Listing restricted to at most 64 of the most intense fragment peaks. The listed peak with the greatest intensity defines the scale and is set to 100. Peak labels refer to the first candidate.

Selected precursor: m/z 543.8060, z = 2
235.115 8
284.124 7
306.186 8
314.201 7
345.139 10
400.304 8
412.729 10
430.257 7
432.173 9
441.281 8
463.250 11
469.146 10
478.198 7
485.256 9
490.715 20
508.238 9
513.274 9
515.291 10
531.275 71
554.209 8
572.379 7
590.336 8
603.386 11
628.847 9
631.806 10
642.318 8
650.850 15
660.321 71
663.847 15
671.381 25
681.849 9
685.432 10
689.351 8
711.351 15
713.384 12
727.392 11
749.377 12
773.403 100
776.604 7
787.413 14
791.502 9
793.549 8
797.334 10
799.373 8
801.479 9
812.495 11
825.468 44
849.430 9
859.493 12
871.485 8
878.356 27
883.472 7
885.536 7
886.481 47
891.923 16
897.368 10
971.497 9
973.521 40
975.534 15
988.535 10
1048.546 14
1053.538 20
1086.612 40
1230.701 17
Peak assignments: 513.274 y5-H2O, 531.275 y5, 642.318 y6-H2O, 660.321 y6, 773.403 y7, 883.472 b8, 886.481 y8, 973.521 y9
Best candidate: ISILEPETGK, firm, 99%
Modifications: none; Molecular formula: C48H83N11O17; Calculated mass: 1085.5968 Da; Precursor error: +0.6 ppm; Matched intensity: 34%; Protein's organism: Homo sapiens; Neutral mass: 1085.597 Da

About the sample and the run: organism=Homo sapiens. Recorded for this sample: material: esophageal biopsy. Proteins were proteolysed with trypsin. The mass spectrometer was timsTOF Pro 2.